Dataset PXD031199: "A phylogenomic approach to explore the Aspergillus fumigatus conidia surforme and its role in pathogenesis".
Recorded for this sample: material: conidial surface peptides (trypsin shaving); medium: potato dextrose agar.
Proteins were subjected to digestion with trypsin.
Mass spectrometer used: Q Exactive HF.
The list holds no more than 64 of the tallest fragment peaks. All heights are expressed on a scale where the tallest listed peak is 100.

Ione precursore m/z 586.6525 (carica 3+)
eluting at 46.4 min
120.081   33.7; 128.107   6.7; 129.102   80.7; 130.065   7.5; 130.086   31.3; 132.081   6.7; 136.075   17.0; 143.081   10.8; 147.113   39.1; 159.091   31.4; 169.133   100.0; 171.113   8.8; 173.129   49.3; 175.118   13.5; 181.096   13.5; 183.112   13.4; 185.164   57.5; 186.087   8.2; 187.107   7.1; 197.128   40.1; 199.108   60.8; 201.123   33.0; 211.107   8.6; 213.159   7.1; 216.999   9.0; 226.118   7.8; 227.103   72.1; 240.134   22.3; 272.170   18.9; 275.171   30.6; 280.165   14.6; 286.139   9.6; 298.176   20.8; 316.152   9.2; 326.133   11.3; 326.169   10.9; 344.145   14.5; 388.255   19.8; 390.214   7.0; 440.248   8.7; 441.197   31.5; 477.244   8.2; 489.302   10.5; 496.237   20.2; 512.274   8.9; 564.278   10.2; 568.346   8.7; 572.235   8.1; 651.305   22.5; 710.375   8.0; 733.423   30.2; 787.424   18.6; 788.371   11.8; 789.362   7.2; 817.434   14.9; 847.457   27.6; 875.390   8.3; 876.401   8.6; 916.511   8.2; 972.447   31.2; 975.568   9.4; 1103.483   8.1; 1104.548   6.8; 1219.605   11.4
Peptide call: AAPVTVDEKNFPTLGAK [0.99]
Modified residues: none
Calculated mass: 1756.9359 Da
Bond coverage: 11 of 16
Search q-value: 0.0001
Neutral mass: 1756.936 Da
Specificity: one end was not made by the enzyme
Order not fixed by the main ion series: V6-E8, F11-P12, G15-A16
Fragment assignments: 147.11 is y1, 275.17 is y3, 388.26 is y4, 489.30 is y5, 733.42 is y7, 847.46 is y8, 975.57 is y9, 710.38 is y13²⁺, 143.08 is b2, 240.13 is b3, 440.25 is b5, 129.10 is y1-H2O, 130.09 is y1-NH3, 201.12 is y2-NH3, 568.35 is y6-H2O, 280.17 is int(PVT-H2O), 298.18 is int(PVT), 326.13 is int(VDE-H2O), 344.15 is int(VDE), 390.21 is int(KNF), 512.27 is int(PVTVD), 120.08 is imm F